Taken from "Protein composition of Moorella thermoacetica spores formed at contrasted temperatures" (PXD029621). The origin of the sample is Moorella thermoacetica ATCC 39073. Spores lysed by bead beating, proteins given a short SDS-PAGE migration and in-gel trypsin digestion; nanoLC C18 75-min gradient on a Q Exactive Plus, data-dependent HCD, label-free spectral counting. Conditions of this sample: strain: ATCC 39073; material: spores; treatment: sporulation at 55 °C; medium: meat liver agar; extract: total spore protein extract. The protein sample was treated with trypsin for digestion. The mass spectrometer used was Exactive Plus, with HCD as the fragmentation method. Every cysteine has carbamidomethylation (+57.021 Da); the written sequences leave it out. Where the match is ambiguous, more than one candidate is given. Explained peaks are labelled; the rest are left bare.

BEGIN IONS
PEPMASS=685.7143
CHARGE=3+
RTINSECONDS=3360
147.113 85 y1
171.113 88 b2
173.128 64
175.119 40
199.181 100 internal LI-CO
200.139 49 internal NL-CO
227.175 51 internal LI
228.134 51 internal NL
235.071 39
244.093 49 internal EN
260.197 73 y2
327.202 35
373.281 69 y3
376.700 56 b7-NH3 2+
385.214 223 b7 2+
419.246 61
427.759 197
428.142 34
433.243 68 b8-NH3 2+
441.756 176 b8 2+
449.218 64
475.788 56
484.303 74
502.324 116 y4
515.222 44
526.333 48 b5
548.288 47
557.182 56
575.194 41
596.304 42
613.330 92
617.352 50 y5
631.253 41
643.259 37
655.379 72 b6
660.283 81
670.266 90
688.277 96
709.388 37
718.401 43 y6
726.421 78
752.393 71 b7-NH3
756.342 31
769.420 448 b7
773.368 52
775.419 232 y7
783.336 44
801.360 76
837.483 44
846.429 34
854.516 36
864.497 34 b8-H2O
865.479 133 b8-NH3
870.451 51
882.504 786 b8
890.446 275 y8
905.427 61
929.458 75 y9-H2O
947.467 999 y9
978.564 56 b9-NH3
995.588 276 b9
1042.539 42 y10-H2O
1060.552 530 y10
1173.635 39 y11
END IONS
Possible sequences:
- LGVKQENLIIGN[Deamidated]GTDEILK: 99%
Molecular formula: C90H155N23O31; Error: -2.4 ppm; Matched intensity: 74%; Neutral mass: 2054.121 Da